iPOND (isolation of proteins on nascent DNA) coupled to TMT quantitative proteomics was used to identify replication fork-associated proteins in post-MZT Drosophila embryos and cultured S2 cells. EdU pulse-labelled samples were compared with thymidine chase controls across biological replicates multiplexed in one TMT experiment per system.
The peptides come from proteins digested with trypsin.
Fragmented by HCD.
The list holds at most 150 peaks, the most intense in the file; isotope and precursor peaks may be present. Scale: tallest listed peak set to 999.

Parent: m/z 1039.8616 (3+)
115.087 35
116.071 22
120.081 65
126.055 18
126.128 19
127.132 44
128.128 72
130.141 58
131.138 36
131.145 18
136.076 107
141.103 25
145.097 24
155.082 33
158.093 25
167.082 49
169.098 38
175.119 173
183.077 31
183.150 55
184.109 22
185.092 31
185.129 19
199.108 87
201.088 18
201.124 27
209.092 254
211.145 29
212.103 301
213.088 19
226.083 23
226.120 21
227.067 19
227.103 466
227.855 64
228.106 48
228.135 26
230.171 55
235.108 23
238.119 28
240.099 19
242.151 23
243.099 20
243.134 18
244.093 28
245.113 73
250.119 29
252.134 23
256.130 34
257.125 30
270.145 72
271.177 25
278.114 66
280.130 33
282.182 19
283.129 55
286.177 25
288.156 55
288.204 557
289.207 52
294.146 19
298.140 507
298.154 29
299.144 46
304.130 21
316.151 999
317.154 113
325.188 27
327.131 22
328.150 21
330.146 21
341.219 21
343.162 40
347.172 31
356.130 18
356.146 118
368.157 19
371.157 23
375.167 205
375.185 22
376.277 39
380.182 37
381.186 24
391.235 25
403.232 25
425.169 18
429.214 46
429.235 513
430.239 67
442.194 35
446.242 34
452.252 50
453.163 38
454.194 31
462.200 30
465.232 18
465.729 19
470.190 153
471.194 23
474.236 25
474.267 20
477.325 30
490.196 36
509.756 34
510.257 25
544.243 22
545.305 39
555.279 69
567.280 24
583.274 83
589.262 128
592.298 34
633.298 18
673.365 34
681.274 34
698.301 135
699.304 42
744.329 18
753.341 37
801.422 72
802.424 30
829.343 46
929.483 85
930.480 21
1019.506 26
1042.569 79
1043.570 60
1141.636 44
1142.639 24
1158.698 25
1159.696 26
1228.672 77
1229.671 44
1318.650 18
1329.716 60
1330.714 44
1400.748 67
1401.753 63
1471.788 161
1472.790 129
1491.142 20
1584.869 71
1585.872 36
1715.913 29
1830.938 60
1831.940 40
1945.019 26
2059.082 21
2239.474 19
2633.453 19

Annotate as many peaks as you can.
116.071: a1
126.128: reporter ion
127.132: reporter ion
128.128: reporter ion
130.141: reporter ion
131.138: reporter ion
131.145: reporter ion
136.076: immonium Y
158.093: y1-NH3
175.119: y1
183.150: internal-LP-CO
185.129: internal-AL
211.145: internal-LP
226.083: internal-EN-H2O
227.103: b2-H2O
228.106: b2-H2O 13C
228.135: internal-NI
242.151: internal-LQ
244.093: internal-EN
245.113: b2
257.125: internal-QQ
271.177: y2-NH3
286.177: internal-TAL
288.156: a3
288.204: y2
289.207: y2 13C
298.140: b3-H2O
299.144: b3-H2O 13C
316.151: b3
317.154: b3 13C
341.219: internal-VLQ
343.162: internal-NID
356.146: internal-PEE
403.232: y3
429.235: b4
430.239: b4 13C
470.190: internal-PEEN
471.194: internal-PEEN 13C
474.267: y4
545.305: y5
583.274: internal-PEENI
592.298: b5
673.365: y6
698.301: internal-PEENID
699.304: internal-PEENID 13C
801.422: y7
802.424: y7 13C
929.483: y8
930.480: y8 13C
1042.569: y9
1043.570: y9 13C
1141.636: y10
1142.639: y10 13C
1228.672: y11
1229.671: y11 13C
1329.716: y12
1330.714: y12 13C
1400.748: y13
1401.753: y13 13C
1471.788: y14
1472.790: y14 13C
1584.869: y15
1585.872: y15 13C
1715.913: y16
1830.938: y17
1831.940: y17 13C

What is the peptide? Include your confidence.
[Acetyl]-TTALYLPEENIDMIAATSVLQQQAADIR
Assignment confidence: 99%